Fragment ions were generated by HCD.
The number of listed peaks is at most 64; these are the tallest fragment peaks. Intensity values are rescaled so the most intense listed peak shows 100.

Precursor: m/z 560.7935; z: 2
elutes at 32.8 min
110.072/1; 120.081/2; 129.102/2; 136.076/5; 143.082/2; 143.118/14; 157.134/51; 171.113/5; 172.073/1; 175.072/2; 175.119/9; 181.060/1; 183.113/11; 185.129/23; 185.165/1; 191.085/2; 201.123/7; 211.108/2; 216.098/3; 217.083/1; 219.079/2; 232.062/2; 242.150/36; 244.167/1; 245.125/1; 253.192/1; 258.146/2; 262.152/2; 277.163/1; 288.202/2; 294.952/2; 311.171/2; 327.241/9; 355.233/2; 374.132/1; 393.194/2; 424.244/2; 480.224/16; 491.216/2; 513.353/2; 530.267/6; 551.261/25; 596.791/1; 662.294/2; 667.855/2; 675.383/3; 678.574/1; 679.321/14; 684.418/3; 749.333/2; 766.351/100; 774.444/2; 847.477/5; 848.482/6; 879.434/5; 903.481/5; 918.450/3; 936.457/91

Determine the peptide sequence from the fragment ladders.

Neutral precursor mass: 1119.572 Da, from m/z 560.7935 at charge 2+.

y series, reading in from the C-terminus, initial value water plus a proton (19.018):
y1 175.119: +156.101 = R
y2 262.152: +87.033 = S
y3 393.194: +131.042 = M
y4 480.224: +87.030 = S
y5 551.261: +71.037 = A
y6 679.321: +128.060 = Q
y7 766.351: +87.030 = S
y8 879.434: +113.083 = L/I
y9 936.457: +57.023 = G
End of the y ladder to MH+: 184.12 = possibly A + L/I (order not shown)

The b ladder begins at 1.007 (a proton) and is read from the N-terminus:
b2 185.129: +184.122 = possibly A + L/I (order not shown)
b3 242.150: +57.021 = G
b4 355.233: +113.083 = L/I

Combined: {184.122}GLSQASMSR. These steps give only the mass of each gap. Leu and Ile weigh the same, so both are written L.

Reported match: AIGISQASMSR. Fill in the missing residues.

Gap 184.122 -> AI (184.121)
The whole peptide comes to 1119.571 Da, against 1119.572 measured.

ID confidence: 99%
Matched peaks: [(143.118, "int IG-28"), (157.134, "a2"), (171.113, "int IG"), (175.119, "y1"), (183.113, "int IS-18"), (185.129, "b2"), (191.085, "int SM-28"), (201.123, "int IS"), (216.098, "int SQ"), (219.079, "int SM"), (242.150, "b3"), (245.125, "y2-17"), (258.146, "int GIS"), (262.152, "y2"), (327.241, "a4"), (355.233, "b4"), (393.194, "y3"), (480.224, "y4"), (551.261, "y5"), (662.294, "y6-17"), (679.321, "y6"), (766.351, "y7"), (879.434, "y8"), (918.450, "y9-18"), (936.457, "y9")]